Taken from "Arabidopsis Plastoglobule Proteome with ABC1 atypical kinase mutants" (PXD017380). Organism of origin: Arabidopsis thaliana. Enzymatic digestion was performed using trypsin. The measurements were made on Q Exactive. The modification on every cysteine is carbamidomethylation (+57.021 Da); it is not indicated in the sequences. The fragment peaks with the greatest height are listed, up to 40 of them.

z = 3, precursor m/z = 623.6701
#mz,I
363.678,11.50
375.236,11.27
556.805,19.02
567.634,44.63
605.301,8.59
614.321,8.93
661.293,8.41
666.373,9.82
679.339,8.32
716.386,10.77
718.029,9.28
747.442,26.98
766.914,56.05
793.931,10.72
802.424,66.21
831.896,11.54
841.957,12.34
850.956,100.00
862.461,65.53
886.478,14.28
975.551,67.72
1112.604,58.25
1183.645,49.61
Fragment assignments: -
Top hit: none found